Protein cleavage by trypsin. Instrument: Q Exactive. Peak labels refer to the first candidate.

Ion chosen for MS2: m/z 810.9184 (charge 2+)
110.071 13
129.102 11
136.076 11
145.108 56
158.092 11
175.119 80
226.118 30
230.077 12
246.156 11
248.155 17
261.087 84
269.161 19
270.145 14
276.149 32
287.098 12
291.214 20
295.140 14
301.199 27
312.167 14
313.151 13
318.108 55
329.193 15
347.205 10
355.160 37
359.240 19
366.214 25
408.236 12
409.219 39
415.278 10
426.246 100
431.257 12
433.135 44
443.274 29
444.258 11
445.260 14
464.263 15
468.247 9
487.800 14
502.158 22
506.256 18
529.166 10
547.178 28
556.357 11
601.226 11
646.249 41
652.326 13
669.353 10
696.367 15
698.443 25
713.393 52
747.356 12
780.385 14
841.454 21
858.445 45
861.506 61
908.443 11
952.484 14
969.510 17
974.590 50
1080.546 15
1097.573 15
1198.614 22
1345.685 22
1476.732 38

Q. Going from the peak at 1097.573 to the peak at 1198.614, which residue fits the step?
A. The interval measures 101.041 and matches threonine (T), residue mass 101.048.

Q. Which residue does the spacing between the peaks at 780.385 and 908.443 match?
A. The gap amounts to 128.058; the matching residue is glutamine (Q) at residue mass 128.059.

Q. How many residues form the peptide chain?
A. 12 residues in total.

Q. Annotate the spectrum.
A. y(1) +R (175.12), y(2) +A (246.16), y(3) +L (359.24), y(6) +PQE (713.39), y(7) +Q (841.45), y(8) +Q (969.51), y(9) +Q (1097.57), y(10) +T (1198.61), y(11) +F (1345.69), b(1) +(itraq4)-M (276.15), b(4) +FTQ (652.33), b(5) +Q (780.39), b(6) +Q (908.44), y(1)-NH3 (158.09), y(6)-NH3 (696.37), y(8)-NH3 (952.48), y(9)-NH3 (1080.55), b(3)-H2O (506.26), a(1) (248.16), int. PQE (355.16), int. PQEL (468.25), cleaved tag (145.11)

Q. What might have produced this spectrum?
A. (itraq4)-MFTQQQPQELAR 0.99